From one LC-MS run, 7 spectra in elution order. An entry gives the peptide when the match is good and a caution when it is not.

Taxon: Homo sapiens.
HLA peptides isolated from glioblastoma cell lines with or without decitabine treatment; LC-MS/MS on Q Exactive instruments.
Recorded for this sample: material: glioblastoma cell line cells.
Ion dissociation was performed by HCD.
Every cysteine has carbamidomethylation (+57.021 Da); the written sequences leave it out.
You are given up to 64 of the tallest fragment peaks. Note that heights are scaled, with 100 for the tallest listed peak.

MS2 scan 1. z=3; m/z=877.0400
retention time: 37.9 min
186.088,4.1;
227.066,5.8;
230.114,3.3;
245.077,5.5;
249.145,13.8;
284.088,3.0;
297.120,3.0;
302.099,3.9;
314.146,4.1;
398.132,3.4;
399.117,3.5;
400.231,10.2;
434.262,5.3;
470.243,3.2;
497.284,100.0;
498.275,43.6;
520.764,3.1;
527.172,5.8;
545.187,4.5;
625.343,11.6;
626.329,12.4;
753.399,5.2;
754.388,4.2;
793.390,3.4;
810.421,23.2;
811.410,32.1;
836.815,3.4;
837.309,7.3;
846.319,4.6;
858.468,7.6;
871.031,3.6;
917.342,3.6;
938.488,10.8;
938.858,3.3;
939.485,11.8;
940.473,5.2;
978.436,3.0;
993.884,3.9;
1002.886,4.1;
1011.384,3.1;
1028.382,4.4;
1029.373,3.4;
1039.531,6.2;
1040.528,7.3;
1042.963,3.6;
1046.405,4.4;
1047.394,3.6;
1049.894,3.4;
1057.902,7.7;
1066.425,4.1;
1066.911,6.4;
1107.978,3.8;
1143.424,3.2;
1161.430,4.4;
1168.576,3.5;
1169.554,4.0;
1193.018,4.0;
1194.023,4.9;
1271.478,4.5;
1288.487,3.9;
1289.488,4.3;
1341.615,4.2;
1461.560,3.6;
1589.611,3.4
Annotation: {"QG internal": 186.088, "b(2)-18": 227.066, "TQ internal": 230.114, "b(2)": 245.077, "y(4)^2": 249.145, "b(3)-18": 284.088, "b(3)": 302.099, "QGQ internal": 314.146, "b(4)-18": 398.132, "b(4)-17": 399.117, "y(3)": 400.231, "y(4)": 497.284, "b(5)-18": 527.172, "b(5)": 545.187, "y(5)": 625.343, "y(6)": 753.399, "y(7)-17": 793.390, "y(7)": 810.421, "b(15)-18^2": 837.309, "b(15)^2": 846.319, "p-18^3": 871.031, "b(8)": 917.342, "y(8)": 938.488, "b(17)^2": 938.858, "y(8) iso1": 939.485, "y(17)^2": 978.436, "b(18)-18^2": 993.884, "b(18)^2": 1002.886, "b(9)-18": 1028.382, "b(9)-17": 1029.373, "y(9)": 1039.531, "y(9) iso1": 1040.528, "y(18)^2": 1042.963, "b(9)": 1046.405, "b(19)-18^2": 1057.902, "b(19)^2": 1066.911, "b(10)-18": 1143.424, "b(10)": 1161.430, "y(10)": 1168.576, "y(21)^2": 1193.018, "b(11)-18": 1271.478, "b(11)": 1289.488}
Ranking:
* EDGNEEDKEN(deam)QGDETQGQQPPQR (90%)
Share of listed intensity explained: 67%; Observed mass: 2628.098 Da; Order not fixed by the main ion series: E1-D2, N4-E5, D7-K8, G12-D13, P21-R23

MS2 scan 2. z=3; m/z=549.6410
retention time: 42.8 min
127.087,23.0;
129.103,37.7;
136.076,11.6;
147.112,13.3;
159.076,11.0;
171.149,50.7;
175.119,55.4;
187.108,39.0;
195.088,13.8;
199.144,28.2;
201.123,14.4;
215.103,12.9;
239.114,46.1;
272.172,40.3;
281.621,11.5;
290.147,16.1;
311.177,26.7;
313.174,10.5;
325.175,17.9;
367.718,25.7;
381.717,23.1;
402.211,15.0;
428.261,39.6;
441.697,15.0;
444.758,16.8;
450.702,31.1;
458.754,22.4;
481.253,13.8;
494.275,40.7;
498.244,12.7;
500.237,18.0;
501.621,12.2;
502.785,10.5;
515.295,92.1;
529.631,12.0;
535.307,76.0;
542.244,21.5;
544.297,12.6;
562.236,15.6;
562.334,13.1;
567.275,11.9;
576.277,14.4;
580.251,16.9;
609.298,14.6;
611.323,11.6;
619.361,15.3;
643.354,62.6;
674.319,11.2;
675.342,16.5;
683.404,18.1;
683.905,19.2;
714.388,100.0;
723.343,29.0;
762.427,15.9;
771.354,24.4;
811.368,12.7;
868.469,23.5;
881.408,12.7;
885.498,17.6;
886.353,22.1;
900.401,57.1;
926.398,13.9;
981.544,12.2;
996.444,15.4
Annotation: {"y(1)": 175.119, "b(2)": 239.114, "y(6)-18^2": 313.174, "b(6)^2": 325.175, "b(7)^2": 381.717, "y(4)": 428.261, "b(8)-17^2": 458.754, "b(4)": 481.253, "b(9)-17^2": 494.275, "b(9)^2": 502.785, "y(5)": 515.295, "y(10)^2": 535.307, "y(6)": 643.354, "y(7)": 714.388, "b(7)": 762.427, "y(8)-17": 868.469, "y(8)": 885.498, "y(9)-17": 981.544}
Ranking:
* THKNPALK(carb)AQSGPVR (98%)
Share of listed intensity explained: 43%; Observed mass: 1645.901 Da; Order not fixed by the main ion series: T1-H2, K3-N4, G12-V14

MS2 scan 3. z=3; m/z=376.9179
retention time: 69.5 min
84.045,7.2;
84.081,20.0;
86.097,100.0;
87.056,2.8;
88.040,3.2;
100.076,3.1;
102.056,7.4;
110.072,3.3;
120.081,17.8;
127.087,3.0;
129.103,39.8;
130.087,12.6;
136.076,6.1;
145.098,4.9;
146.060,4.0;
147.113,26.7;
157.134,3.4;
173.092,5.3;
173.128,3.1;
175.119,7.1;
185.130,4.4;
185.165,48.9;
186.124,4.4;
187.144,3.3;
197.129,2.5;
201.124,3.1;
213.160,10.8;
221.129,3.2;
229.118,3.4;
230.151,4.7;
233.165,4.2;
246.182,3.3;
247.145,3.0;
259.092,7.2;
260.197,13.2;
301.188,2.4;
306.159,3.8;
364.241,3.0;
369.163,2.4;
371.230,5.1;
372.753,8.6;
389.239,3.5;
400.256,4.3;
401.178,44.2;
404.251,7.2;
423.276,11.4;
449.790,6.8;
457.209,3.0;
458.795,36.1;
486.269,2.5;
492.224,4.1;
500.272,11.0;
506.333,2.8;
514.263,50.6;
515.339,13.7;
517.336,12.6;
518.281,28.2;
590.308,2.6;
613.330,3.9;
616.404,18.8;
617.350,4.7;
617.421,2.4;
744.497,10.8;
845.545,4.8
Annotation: {"K-17 immonium": 84.081, "L/I immonium": 86.097, "y(1)-18": 129.103, "y(1)-17": 130.087, "AT-28 internal": 145.098, "y(1)": 147.113, "LA-28 internal": 157.134, "AT internal": 173.092, "TV-28 internal": 173.128, "LA internal": 185.130, "a(2)": 185.165, "TV internal": 201.124, "b(2)": 213.160, "TK internal": 230.151, "y(2)": 246.182, "ATK internal": 301.188, "y(7)-17^2": 364.241, "VLGT internal": 371.230, "y(7)^2": 372.753, "ATKV internal": 400.256, "y(4)": 404.251, "y(8)^2": 423.276, "y(9)-18^2": 449.790, "y(9)^2": 458.795, "y(10)-18^2": 506.333, "y(10)^2": 515.339, "y(5)": 517.336, "y(6)": 616.404, "y(7)": 744.497, "y(8)": 845.545}
Ranking:
* VLATKVLGTVK (50%)
* VIATKVLGTVK (50%)
Observed mass: 1127.732 Da

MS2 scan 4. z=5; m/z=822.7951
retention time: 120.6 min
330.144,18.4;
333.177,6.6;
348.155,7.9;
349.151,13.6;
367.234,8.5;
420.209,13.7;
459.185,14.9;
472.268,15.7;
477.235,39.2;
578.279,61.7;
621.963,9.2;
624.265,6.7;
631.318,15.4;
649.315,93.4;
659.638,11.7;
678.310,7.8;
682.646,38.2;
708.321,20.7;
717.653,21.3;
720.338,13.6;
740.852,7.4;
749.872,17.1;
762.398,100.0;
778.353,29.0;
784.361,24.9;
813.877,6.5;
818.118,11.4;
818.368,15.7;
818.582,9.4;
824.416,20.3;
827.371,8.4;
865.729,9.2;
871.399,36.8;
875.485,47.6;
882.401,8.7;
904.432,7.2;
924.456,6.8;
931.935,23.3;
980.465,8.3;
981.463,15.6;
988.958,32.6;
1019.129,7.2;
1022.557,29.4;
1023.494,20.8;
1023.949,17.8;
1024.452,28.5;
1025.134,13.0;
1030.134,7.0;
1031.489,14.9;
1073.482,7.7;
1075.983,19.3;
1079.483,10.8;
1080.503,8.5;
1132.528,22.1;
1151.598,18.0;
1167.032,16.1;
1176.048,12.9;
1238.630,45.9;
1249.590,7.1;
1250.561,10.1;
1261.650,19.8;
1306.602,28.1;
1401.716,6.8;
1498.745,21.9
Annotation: {"PYS-18 internal": 330.144, "y(3)": 333.177, "PYS internal": 348.155, "SFN internal": 349.151, "y(4)": 420.209, "y(5)": 477.235, "y(6)": 578.279, "PYSEF internal": 624.265, "y(7)": 649.315, "b(20)^3": 717.653, "y(14)^2": 749.872, "y(8)": 762.398, "b(22)^3": 784.361, "b(16)^2": 824.416, "b(24)^3": 871.399, "y(9)": 875.485, "y(10)": 1022.557, "b(28)^3": 1030.134, "b(20)^2": 1075.983, "b(21)^2": 1132.528, "y(11)": 1151.598, "b(22)-18^2": 1167.032, "b(22)^2": 1176.048, "y(12)": 1238.630, "b(23)^2": 1249.590, "b(24)^2": 1306.602, "y(13)": 1401.716, "y(14)": 1498.745}
Ranking:
* SNTTSKPSHLVDAHTAEVN(deam)CLSFNPYSEFILATGSADK (70%)
* SN(deam)TTSKPSHLVDAHTAEVNCLSFNPYSEFILATGSADK (20%)
Observed mass: 4108.939 Da

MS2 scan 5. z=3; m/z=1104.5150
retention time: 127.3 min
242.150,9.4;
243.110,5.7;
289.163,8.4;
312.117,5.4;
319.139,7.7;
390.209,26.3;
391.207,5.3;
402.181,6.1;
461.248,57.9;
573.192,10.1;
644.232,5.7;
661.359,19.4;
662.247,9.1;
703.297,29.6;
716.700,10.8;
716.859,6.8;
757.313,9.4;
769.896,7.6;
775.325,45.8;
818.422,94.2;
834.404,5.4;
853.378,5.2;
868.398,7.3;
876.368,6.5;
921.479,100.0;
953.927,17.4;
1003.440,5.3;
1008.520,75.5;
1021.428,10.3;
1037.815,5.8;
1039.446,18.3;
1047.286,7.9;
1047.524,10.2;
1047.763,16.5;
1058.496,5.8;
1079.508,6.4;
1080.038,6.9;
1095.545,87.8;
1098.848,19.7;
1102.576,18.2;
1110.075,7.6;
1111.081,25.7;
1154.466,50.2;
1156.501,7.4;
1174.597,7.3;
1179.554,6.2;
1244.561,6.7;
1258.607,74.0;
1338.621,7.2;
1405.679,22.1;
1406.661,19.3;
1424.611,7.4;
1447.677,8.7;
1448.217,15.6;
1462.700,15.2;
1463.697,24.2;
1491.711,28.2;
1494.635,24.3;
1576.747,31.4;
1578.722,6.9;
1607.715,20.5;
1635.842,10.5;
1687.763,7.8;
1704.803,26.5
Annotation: {"IQ internal": 242.150, "QN internal": 243.110, "y(2)": 289.163, "NGF internal": 319.139, "y(3)": 390.209, "y(4)": 461.248, "b(6)-18": 573.192, "b(7)-18": 644.232, "y(6)": 661.359, "b(7)": 662.247, "b(8)-18": 757.313, "b(8)": 775.325, "b(9)": 876.368, "y(8)": 921.479, "y(9)": 1008.520, "b(10)-18": 1021.428, "b(10)": 1039.446, "y(10)": 1095.545, "p-17^3": 1098.848, "b(11)": 1154.466, "y(11)": 1258.607, "y(12)": 1405.679, "y(13)": 1462.700, "y(13) iso1": 1463.697, "b(15)": 1494.635, "y(14)": 1576.747, "b(16)": 1607.715, "y(15)-17": 1687.763, "y(15)": 1704.803}
Ranking:
* EGEAGM(ox)ALTYDPTAAIQNGFYSSPYSIATNR (99%)
Share of listed intensity explained: 65%; Observed mass: 3310.523 Da; Order not fixed by the main ion series: E1-A7, P12-A15, P24-Y25, S26-I27, N30-R31

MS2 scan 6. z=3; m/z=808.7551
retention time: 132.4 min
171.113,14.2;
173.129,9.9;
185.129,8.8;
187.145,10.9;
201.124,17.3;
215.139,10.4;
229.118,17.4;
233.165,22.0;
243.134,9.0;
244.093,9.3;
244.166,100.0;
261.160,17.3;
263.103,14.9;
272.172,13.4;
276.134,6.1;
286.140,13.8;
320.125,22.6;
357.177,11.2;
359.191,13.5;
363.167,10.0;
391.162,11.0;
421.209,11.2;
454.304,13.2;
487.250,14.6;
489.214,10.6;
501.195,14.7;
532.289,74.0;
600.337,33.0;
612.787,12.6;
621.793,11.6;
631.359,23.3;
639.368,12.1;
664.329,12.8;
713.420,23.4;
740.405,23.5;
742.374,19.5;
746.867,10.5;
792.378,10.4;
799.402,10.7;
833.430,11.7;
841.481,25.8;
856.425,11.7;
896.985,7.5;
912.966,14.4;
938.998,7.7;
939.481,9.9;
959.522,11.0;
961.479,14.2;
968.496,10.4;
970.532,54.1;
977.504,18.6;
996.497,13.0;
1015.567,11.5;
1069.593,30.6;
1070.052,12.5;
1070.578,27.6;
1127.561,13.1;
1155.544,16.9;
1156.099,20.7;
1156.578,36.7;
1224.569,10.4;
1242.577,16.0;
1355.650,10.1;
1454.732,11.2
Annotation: {"b(2)": 171.113, "SL-28 internal": 173.129, "SL internal": 201.124, "VQ(deam) internal": 229.118, "QD internal": 244.093, "y(2)": 244.166, "b(3)": 286.140, "VQ(deam)Q internal": 357.177, "y(3)": 359.191, "y(4)": 487.250, "y(5)": 600.337, "b(12)-18^2": 612.787, "b(12)^2": 621.793, "y(6)": 713.420, "b(15)^2": 792.378, "y(7)": 841.481, "b(16)^2": 856.425, "b(17)^2": 912.966, "y(17)^2": 938.998, "y(8)": 970.532, "y(9)": 1069.593, "y(19)^2": 1070.052, "y(20)^2": 1127.561, "b(11)": 1155.544, "y(21)^2": 1156.099, "b(12)-18": 1224.569, "b(12)": 1242.577, "b(13)": 1355.650, "b(14)": 1454.732}
Ranking:
* IGDYVQ(deam)QHGGVSLVEQLLQDPK (50%)
* IGDYVQQ(deam)HGGVSLVEQLLQDPK (50%)
Observed mass: 2423.243 Da

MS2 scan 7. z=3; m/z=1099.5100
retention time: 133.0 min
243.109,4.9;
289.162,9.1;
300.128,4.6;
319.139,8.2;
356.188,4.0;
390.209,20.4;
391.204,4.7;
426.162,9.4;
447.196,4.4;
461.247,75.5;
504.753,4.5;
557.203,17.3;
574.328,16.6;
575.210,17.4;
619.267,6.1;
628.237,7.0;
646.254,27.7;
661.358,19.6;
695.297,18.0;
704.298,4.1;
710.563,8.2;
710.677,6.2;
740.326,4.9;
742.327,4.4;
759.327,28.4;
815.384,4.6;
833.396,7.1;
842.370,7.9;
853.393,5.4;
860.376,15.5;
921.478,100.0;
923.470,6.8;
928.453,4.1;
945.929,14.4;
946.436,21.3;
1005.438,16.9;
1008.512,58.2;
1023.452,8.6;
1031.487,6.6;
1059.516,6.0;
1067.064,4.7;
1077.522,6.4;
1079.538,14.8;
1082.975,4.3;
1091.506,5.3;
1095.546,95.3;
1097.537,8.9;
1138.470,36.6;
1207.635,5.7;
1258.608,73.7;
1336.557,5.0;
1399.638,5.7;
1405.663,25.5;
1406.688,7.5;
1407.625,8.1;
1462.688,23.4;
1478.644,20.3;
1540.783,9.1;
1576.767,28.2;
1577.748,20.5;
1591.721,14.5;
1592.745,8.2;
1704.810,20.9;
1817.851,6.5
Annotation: {"QN internal": 243.109, "y(2)": 289.162, "QNG internal": 300.128, "NGF internal": 319.139, "y(3)": 390.209, "b(5)-18": 426.162, "QNGF internal": 447.196, "y(4)": 461.247, "y(9)^2": 504.753, "b(6)-18": 557.203, "y(5)": 574.328, "b(6)": 575.210, "b(7)-18": 628.237, "b(7)": 646.254, "y(6)": 661.358, "b(8)": 759.327, "b(9)-18": 842.370, "b(9)": 860.376, "y(8)": 921.478, "b(10)-18": 1005.438, "y(9)": 1008.512, "b(10)": 1023.452, "y(10)-18": 1077.522, "y(20)^2": 1079.538, "y(10)": 1095.546, "b(11)": 1138.470, "y(11)": 1258.608, "b(13)": 1336.557, "y(12)": 1405.663, "b(14)": 1407.625, "y(13)": 1462.688, "b(15)": 1478.644, "y(14)": 1576.767, "b(16)": 1591.721, "y(15)": 1704.810, "y(16)": 1817.851}
Ranking:
* EGEAGMALTYDPTAAIQNGFYSSPYSIATNR selected as M+1 (75%)
* EGEAGMALTYDPTAAIQN(deam)GFYSSPYSIATNR (15%)
Observed mass: 3295.508 Da (M+1 peak)